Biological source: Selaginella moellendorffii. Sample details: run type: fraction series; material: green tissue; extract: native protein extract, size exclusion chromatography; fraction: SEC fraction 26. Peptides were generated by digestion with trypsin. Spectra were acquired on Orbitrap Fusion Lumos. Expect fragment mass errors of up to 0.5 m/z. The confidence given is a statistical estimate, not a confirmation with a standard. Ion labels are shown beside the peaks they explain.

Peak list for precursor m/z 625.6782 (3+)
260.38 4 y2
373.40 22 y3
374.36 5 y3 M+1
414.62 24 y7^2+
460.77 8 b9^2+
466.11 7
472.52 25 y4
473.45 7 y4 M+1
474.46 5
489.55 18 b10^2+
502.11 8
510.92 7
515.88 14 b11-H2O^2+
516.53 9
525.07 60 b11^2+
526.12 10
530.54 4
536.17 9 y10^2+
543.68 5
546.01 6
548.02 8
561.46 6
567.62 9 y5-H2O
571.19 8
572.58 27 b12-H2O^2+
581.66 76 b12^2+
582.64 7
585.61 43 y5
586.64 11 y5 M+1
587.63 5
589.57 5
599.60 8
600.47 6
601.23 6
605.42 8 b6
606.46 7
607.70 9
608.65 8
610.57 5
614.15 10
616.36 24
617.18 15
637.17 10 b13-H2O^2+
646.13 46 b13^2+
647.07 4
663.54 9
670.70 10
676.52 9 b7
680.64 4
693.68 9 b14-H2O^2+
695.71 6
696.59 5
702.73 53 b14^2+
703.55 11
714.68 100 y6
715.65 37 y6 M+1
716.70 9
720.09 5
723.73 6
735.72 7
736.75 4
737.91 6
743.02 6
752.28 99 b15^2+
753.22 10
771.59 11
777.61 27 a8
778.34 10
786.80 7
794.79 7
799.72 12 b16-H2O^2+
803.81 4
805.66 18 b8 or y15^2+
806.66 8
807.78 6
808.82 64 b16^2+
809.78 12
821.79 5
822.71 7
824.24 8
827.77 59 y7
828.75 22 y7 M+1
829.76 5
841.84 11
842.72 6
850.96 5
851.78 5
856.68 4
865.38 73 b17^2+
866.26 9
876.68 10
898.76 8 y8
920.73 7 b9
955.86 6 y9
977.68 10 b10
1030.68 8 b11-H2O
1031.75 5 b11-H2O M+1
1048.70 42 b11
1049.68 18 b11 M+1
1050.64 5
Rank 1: GAHPELAEDGALEIVIIK
Confidence: very strong, 99%
Runners-up: -
PTMs: none | Formula: C84H139N21O27 | Intensity explained: 72%